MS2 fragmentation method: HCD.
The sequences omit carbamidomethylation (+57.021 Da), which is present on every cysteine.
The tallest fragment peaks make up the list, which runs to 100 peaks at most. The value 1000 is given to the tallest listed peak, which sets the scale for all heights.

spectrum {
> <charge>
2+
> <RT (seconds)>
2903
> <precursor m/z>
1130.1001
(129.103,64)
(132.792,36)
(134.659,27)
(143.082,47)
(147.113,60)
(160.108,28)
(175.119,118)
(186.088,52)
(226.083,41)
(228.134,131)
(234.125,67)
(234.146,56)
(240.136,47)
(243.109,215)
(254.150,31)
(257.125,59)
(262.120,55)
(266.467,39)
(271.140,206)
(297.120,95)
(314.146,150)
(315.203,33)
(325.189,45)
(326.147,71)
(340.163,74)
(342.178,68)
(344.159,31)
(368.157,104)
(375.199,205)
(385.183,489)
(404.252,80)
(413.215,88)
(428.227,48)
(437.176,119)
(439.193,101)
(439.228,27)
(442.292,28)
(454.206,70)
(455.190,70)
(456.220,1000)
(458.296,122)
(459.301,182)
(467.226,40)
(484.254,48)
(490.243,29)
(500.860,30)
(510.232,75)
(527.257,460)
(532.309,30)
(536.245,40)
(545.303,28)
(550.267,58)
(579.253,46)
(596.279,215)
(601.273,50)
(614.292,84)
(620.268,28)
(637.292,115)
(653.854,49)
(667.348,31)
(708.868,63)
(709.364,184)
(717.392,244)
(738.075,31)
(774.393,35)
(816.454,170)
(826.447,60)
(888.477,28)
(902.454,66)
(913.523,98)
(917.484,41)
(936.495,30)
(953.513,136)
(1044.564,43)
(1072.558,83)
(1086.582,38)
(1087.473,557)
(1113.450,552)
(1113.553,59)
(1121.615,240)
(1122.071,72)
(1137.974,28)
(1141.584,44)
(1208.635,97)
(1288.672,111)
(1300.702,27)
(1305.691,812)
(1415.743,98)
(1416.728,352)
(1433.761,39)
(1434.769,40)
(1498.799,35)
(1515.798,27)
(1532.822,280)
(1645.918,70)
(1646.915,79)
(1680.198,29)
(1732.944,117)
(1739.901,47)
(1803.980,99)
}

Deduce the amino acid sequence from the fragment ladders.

A precursor at m/z 1130.1001 with charge 2+ means a neutral mass of 2258.186 Da.

y-ion series, C-terminus onward, starting at 19.018 (water plus a proton):
y1 147.113: +128.095 = K
y2 234.146: +87.033 = S
y4 404.252: +170.106 = perhaps A + V, or G + L/I (order unknown)
y5 532.309: +128.057 = Q
y7 717.392: +185.083 = perhaps A + N, or G + Q (order unknown)
y8 816.454: +99.062 = V
y9 953.513: +137.059 = H
y11 1121.615: +168.102 = perhaps A + P (order unknown)
y12 1208.635: +87.020 = S
y13 1305.691: +97.056 = P
y14 1433.761: +128.070 = Q
y15 1532.822: +99.061 = V
y16 1645.918: +113.096 = L/I
y17 1732.944: +87.026 = S
y18 1803.980: +71.036 = A
Beyond the last y ion, up to the whole peptide (MH+): 455.21 = a gap, left open

With a proton (1.007) as the starting point, the b ladder from the N-terminus reads:
b? 143.082: +142.075 = possibly A + A
b? 271.140: +128.058 = Q
b? 385.183: +114.043 = N
b? 456.220: +71.037 = A
b? 527.257: +71.037 = A
b? 614.292: +87.035 = S
b? 826.447: +212.155 = perhaps L/I + V (order unknown)

What the steps support is <142.075>QNAASLVQPS<168.102>HV<185.083>Q<170.106>SK; they leave the rest open. Leu and Ile weigh the same, so both are written L.

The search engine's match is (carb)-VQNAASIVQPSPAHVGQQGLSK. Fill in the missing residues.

(carb)-V weighs 142.074, for the gap of 142.075.
PA weighs 168.090, for the gap of 168.102.
GQ weighs 185.080, for the gap of 185.083.
GL weighs 170.106, for the gap of 170.106.
Calculated mass 2258.177 Da; observed 2258.186 Da.

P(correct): 0.99
What each peak is: y(1)-H2O (129.10), b(1) (143.08), y(1) (147.11), NA internal (186.09), VQ internal (228.13), y(2) (234.15), QN internal (243.11), QQ internal (257.13), b(2) (271.14), QNA internal (314.15), VQP internal (325.19), NAAS internal (344.16), b(3)-NH3 (368.16), b(3) (385.18), y(4) (404.25), VGQQ internal (413.22), a(4) (428.23), b(4)-NH3 (439.19), b(4) (456.22), PSPAH internal (490.24), b(5)-NH3 (510.23), b(5) (527.26), y(5) (532.31), b(6)-H2O (596.28), b(6) (614.29), y(14)-NH3^2 (708.87), b(7)-H2O (709.36), y(7) (717.39), y(8) (816.45), b(8) (826.45), b(9)-H2O (936.50), y(9) (953.51), y(11) (1121.62), y(12) (1208.64), b(13)-H2O (1288.67), y(13) (1305.69), y(14)-H2O (1415.74), y(14)-NH3 (1416.73), y(14) (1433.76), y(14) iso1 (1434.77), y(15)-NH3 (1515.80), y(15) (1532.82), y(16) (1645.92), y(16) iso1 (1646.92), y(17) (1732.94), y(18) (1803.98)